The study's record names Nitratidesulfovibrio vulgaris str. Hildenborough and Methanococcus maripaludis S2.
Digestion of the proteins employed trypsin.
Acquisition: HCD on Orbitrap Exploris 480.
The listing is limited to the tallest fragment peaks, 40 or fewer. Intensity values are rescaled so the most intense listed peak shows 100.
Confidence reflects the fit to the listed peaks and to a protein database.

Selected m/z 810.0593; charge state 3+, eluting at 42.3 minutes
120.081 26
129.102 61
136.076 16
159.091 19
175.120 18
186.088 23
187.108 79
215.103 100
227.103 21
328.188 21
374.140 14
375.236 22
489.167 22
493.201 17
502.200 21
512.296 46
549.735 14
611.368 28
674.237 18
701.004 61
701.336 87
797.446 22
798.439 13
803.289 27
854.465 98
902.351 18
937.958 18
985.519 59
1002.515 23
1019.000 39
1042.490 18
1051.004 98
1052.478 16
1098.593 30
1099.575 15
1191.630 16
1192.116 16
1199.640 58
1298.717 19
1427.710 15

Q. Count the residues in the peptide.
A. Number of residues: 21.

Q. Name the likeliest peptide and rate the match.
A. DVIPEM[Oxidation]DGQEVTLMGWVHSIR
Est. probability: 99%
Alternative assignments: none found

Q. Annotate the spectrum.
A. 215.103 = b2, 854.465 = y7, 1051.004 = y18(2+), 701.336 = y18(3+) 13C, 187.108 = a2, 701.004 = y18(3+), 985.519 = y8, 1199.640 = y10, 512.296 = y4, 1019.000 = y18-64(2+), 1098.593 = y9, 611.368 = y5, 186.088 = internal GQ, 797.446 = y6, 489.167 = internal PEM[Oxidation]D, 375.236 = y3, 227.103 = internal PE, 328.188 = b3, 1298.717 = y11, 159.091 = imm W, 175.120 = y1, 1042.490 = y18-17(2+), 937.958 = y16(2+), 374.140 = internal PEM[Oxidation]